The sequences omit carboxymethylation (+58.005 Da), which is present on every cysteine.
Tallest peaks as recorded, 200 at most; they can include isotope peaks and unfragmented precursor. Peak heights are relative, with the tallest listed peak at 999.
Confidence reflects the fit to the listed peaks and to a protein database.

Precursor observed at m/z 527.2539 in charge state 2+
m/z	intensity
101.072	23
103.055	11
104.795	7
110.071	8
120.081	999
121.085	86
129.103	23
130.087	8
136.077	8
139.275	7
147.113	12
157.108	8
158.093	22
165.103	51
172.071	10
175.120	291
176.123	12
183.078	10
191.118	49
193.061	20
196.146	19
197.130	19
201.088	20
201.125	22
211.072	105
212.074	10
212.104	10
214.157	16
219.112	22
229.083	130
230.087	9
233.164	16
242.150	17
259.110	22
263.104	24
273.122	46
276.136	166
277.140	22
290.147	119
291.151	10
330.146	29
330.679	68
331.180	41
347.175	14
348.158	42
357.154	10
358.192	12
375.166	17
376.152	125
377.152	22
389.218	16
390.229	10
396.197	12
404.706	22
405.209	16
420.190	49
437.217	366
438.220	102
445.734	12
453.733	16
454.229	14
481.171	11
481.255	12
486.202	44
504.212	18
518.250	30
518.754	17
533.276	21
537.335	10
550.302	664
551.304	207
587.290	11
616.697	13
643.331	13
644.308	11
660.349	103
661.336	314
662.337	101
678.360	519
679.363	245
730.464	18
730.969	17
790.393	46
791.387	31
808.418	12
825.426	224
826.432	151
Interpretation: [+27.9949]-EAFQLFDR (prob. 0.85)
Mods: formylation on the N-terminus; Calculated mass: 1052.4927 Da; Share of listed intensity explained: 90%; Cleavages seen: 6 of 7; Precursor neutral mass: 1052.493 Da; Order not shown by the fragments: E1-A2
Peak identities: y1 175.120; y2 290.147; y3 437.217; y4 550.302; y5 678.360; y6 825.426; b2 229.083; b3 376.152; b4 504.212; y1-H2O 157.108; y1-NH3 158.093; y2-NH3 273.122; y3-NH3 420.190; y4-NH3 533.276; y5-H2O 660.349; y5-NH3 661.336; y5-H2O^2 330.679; y6-NH3^2 404.706; b2-H2O 211.072; b4-H2O 486.202; a2 201.088; a3 348.158; p-H2O^2 518.250; int. AF-CO 191.118; int. QL-CO 214.157; int. AF 219.112; int. QL 242.150; int. FD 263.104; int. FQ 276.136; int. AFQ 347.175; int. FQL 389.218; imm(Q) 101.072; imm(F) 120.081; imm(F) 13C 121.085; y1 13C 176.123; b2-H2O 13C 212.074; b2 13C 230.087; int. FQ 13C 277.140; y2 13C 291.151; y5-H2O^2 13C 331.180; b3 13C 377.152; y6-NH3^2 13C 405.209; y3 13C 438.220; p-H2O^2 13C 518.754; y4 13C 551.304; y5-NH3 13C 662.337; y5 13C 679.363; y6 13C 826.432

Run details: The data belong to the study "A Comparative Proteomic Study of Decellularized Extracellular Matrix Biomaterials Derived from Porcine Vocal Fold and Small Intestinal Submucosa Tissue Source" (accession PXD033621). The specimen is from Sus scrofa. The sample: material: vocal fold; treatment: decellularized. Protease for the digest: trypsin. Instrument of acquisition: Orbitrap Fusion.